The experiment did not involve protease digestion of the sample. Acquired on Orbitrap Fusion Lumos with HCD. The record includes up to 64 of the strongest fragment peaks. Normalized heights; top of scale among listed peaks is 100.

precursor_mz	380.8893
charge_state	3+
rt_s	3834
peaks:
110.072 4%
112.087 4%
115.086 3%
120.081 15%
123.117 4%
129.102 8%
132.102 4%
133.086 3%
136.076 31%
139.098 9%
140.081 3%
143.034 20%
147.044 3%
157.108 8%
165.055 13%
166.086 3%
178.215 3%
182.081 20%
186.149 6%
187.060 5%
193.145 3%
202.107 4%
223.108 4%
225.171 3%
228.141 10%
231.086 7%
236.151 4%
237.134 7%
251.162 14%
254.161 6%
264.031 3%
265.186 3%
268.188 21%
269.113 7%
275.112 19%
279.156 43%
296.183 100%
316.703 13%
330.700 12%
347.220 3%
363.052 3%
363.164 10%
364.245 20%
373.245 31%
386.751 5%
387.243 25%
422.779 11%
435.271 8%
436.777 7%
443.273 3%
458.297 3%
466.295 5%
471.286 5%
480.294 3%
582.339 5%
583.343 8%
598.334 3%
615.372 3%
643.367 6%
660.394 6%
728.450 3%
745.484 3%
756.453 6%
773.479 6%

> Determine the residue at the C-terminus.
That is tyrosine (Y).

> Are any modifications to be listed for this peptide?
No, nothing to report.

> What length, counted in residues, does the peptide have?
Residues: 9.

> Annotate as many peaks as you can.
m/z 182.081: y1+
m/z 269.113: y2+
m/z 157.108: b2++
m/z 660.394: b5+
m/z 330.700: b5++
m/z 773.479: b6+
m/z 387.243: b6++
m/z 436.777: b7++
m/z 480.294: b8++
m/z 296.183: b2-NH3+
m/z 643.367: b5-NH3+
m/z 756.453: b6-NH3+
m/z 471.286: b8-H2O++
m/z 745.484: a6+
m/z 112.087: immonium R-NH3
m/z 120.081: immonium F
m/z 136.076: immonium Y

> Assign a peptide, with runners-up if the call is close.
RRLSFLVSY
Assignment confidence: very strong

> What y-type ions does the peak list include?
y1 and y2.